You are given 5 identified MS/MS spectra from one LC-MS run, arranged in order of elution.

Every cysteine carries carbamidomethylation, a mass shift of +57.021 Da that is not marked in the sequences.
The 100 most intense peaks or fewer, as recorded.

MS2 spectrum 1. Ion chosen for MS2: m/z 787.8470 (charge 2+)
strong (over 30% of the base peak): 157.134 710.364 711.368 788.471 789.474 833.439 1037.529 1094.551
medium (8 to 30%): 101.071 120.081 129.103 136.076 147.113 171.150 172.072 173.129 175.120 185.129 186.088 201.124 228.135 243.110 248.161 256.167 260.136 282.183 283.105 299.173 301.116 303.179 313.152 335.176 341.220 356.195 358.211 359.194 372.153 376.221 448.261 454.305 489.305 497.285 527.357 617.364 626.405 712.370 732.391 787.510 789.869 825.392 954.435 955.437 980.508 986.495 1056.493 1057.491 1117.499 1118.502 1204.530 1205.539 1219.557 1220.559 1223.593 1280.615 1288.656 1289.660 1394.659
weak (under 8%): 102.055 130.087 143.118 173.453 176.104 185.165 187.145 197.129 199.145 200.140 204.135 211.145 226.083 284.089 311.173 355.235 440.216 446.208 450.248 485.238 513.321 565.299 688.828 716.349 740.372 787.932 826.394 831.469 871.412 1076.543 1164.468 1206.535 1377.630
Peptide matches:
1. AGNQSYEDPYFQR | 0.99
Precursor error: -0.2 ppm; Bonds covered: 9 of 12; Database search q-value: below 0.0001; Order taken from the database: A1-N3, P9-Y10
Ions assigned: a2+ (101.071), E immonium (102.055), F immonium (120.081), Y immonium (136.076), y1+ (175.120), b3-NH3+ (226.083), b3+ (243.110), y2+ (303.179), y3+ (450.248), y5+ (710.364), y5+ M+1 (711.368), y5+ M+2 (712.370), y6+ (825.392), y6+ M+1 (826.394), y7+ (954.435), y7+ M+1 (955.437), y8+ (1117.499), y8+ M+1 (1118.502), y9+ (1204.530), y9+ M+1 (1205.539), y9+ M+2 (1206.535)

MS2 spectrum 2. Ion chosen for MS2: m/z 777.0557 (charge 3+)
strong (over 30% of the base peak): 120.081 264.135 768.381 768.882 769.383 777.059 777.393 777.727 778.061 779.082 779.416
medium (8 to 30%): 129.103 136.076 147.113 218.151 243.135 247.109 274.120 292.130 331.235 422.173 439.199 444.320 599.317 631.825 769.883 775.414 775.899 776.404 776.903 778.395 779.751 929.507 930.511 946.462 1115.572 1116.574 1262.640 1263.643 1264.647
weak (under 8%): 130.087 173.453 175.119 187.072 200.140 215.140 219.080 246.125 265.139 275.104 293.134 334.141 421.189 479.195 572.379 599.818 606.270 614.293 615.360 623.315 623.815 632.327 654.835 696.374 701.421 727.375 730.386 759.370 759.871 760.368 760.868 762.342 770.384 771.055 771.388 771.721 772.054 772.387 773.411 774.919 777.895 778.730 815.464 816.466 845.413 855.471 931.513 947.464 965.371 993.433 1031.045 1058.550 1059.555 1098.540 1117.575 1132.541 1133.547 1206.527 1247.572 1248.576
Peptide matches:
1. AGVDRDIKVQDWTDDQAAAVR | 0.90
Precursor error: -0.2 ppm; Bonds covered: 10 of 20; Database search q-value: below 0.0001; Order taken from the database: A1-D6, V9-Q10, Q16-V20
Ions assigned: y1+ (175.119), a3+ (200.140), b11++ (599.317), b11++ M+1 (599.818), b6+ (614.293), y6+ (615.360), b7+ (727.375), y7+ (730.386), parent-H2O+++ (771.055), parent-H2O+++ M+1 (771.388), parent-H2O+++ M+2 (771.721), parent-H2O+++ M+3 (772.054), parent+++ (777.059), parent+++ M+1 (777.393), parent+++ M+2 (777.727), parent+++ M+3 (778.061), y8+ (845.413), b8+ (855.471), y9+ (946.462), y9+ M+1 (947.464), y10+ (1132.541), y10+ M+1 (1133.547), y11+ (1247.572), y11+ M+1 (1248.576)
Another precursor seems to contribute: QYFGENNEQLLAK, charge 2, m/z 777.38; its peaks: y1+ (147.113), y2+ (218.151), b2+ (292.130), y3+ (331.235), b3+ (439.199), y4+ (444.320), y5+ (572.379), y6+ (701.421), y7+ (815.464), y8+ (929.507), y9+ (1058.550), y10+ (1115.572), y11+ (1262.640)

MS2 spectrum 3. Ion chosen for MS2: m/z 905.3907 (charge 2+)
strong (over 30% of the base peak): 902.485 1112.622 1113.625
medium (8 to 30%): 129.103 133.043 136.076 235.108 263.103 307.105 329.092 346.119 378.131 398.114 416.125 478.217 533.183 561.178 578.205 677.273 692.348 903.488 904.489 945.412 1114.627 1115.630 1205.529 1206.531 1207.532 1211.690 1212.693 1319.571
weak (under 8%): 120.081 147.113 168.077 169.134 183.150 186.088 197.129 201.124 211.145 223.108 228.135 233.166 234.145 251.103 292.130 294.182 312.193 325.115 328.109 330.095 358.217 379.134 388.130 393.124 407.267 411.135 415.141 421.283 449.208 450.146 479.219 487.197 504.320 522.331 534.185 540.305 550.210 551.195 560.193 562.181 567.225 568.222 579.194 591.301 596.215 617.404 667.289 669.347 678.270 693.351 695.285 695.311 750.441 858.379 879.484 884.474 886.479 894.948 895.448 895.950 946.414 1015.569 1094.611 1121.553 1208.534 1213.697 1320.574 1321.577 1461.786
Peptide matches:
1. DFDINPYSYSMNTSR | 0.99
Precursor error: -0.4 ppm; Bonds covered: 7 of 14; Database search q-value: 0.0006; Order taken from the database: D1-F2, P6-Y7, S10-R15
Ions assigned: F immonium (120.081), Y immonium (136.076), a2+ (235.108), b2+ (263.103), b3+ (378.131), b3+ M+1 (379.134), y6+ (695.311), y7+ (858.379), y8+ (945.412), y8+ M+1 (946.414), y10+ (1205.529), y10+ M+1 (1206.531), y10+ M+2 (1207.532), y10+ M+3 (1208.534), y11+ (1319.571), y11+ M+1 (1320.574), y11+ M+2 (1321.577)

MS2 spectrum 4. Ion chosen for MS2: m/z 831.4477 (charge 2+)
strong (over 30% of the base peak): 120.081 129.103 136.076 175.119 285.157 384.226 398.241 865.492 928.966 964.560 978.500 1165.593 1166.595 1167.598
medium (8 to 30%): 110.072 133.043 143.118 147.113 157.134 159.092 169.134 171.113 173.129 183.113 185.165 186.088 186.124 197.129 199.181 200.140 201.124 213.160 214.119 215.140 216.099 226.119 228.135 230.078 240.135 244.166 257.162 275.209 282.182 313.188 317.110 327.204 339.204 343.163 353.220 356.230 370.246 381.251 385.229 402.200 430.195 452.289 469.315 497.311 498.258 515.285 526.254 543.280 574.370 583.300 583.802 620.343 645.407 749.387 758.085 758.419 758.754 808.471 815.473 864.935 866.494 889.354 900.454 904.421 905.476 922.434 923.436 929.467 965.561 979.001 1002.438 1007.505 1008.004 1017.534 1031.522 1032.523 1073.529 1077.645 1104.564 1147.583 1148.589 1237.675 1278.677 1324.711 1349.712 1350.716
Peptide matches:
1. GGVVALPYGVEGFATPK | 0.99
Precursor error: -1.0 ppm; Bonds covered: 9 of 16; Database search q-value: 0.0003; Order taken from the database: G1-V3, P7-Y8, G9-V10, G12-T15
Ions assigned: F immonium (120.081), y1-H2O+ (129.103), Y immonium (136.076), y1+ (147.113), a3+ (186.124), b3+ (214.119), y2+ (244.166), internal-ALP (282.182), b4+ (313.188), y3-H2O+ (327.204), internal-GVEG (343.163), a5+ (356.230), internal-VALP (381.251), b5+ (384.226), b5+ M+1 (385.229), y4-H2O+ (398.241), a6+ (469.315), b6+ (497.311), y11++ (583.300), y11++ M+1 (583.802), y6+ (620.343), y7+ (749.387), y9+ (905.476), y11-H2O+ (1147.583), y11-H2O+ M+1 (1148.589), y11+ (1165.593), y11+ M+1 (1166.595), y11+ M+2 (1167.598), y12+ (1278.677), y13+ (1349.712), y13+ M+1 (1350.716)

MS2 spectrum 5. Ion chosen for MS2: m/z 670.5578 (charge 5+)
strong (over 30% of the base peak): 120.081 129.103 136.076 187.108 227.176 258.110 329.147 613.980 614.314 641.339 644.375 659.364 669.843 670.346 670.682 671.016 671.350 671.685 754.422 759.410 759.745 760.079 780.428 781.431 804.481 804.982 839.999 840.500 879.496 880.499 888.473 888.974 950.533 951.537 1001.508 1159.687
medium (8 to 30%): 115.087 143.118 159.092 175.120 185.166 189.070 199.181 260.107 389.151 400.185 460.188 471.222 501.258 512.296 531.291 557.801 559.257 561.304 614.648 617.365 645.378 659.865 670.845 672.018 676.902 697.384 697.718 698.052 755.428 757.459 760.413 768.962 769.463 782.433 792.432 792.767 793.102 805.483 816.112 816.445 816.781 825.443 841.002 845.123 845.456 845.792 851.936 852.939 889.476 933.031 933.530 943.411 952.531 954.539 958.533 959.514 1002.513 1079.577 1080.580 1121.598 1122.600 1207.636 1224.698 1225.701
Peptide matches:
1. QKLPSDFSAVWSVKPVDFPVYDAQGNVVKK | 0.90
Precursor error: -0.8 ppm; Bonds covered: 9 of 29; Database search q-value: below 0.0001; Order taken from the database: Q1-F7, S12-K14, P15-F18, P19-V20, D22-K30
Ions assigned: F immonium (120.081), y1-H2O+ (129.103), Y immonium (136.076), W immonium (159.092), y10++ (561.304), y12++ (659.364), y12++ M+1 (659.865), y19+++ (697.384), y19+++ M+1 (697.718), y19+++ M+2 (698.052), y20+++ (759.410), y20+++ M+1 (759.745), y20+++ M+2 (760.079), y20+++ M+3 (760.413), y21+++ (792.432), y21+++ M+1 (792.767), y21+++ M+2 (793.102), y22+++ (816.112), y22+++ M+1 (816.445), y22+++ M+2 (816.781), y23+++ (845.123), y23+++ M+1 (845.456), y23+++ M+2 (845.792), y16++ (888.473), y16++ M+1 (888.974), y16++ M+2 (889.476), y9+ (958.533), y10+ (1121.598), y10+ M+1 (1122.600)
Another precursor seems to contribute: MGAEAVYDLLTR, charge 2, m/z 669.84; its peaks: y1+ (175.120), b2+ (189.070), b3+ (260.107), b4+ (389.151), b5+ (460.188), b6+ (559.257), y5+ (617.365), y6+ (780.428), y7+ (879.496), y8+ (950.533), y9+ (1079.577), y11+ (1207.636)

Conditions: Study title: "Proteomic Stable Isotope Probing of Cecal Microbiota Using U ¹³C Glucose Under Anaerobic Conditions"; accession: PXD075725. Experimental condition: organism: mouse cecal microbiota; treatment: 100% U-13C glucose labelling; medium: deoxygenated M9 medium with 0.3 g/L sodium thioglycolate; setting: anaerobic incubation. enzyme=trypsin. Instrument: Orbitrap Fusion Lumos; fragmentation: HCD.